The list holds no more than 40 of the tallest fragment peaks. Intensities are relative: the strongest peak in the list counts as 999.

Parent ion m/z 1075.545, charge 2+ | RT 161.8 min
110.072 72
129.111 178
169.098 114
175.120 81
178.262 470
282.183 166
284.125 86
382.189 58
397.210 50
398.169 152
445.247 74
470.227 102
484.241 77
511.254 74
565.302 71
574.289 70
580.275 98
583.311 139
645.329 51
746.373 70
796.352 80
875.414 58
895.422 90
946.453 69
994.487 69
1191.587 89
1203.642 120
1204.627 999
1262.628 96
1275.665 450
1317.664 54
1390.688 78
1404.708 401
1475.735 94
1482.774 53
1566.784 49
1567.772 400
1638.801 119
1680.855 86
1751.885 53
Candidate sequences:
1) VSDPALYEAPIVVTN[Deamidated]EEFR (prob. 98%)
Modified residues: deamidation on N15 | Chemical formula: C97H148N22O33 | Calculated monoisotopic mass: 2149.0579 Da | Cleavages seen: 11 of 18 | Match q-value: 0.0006 | Source protein: mannose-1-phosphate guanylyltransferase (noeJ, Q2K578) | Observed mass: 2149.075 Da
Identified fragments:
- 175.120: y1
- 580.275: y4
- 796.352: y6
- 895.422: y7
- 994.487: y8
- 1204.627: y10
- 1275.665: y11
- 1404.708: y12
- 1567.772: y13
- 1680.855: y14
- 1751.885: y15
- 470.227: b5
- 583.311: b6
- 746.373: b7
- 875.414: b8
- 946.453: b9
- 169.098: b2-18
- 284.125: b3-18
- 565.302: b6-18
- 282.183: int PAL
- 397.210: int DPAL
- 445.247: int PALY
- 574.289: int PALYE
- 645.329: int PALYEA

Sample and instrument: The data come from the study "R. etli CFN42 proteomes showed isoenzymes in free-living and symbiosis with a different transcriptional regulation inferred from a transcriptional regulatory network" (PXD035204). The sample comes from Rhizobium etli CFN 42. The sample: strain: CFN42; material: bacteroids from root nodules; setting: symbiosis with Phaseolus vulgaris; time: 18 days post-inoculation. Cleavage enzyme: trypsin. Mass spectrometer: LTQ. Fragmentation method: HCD.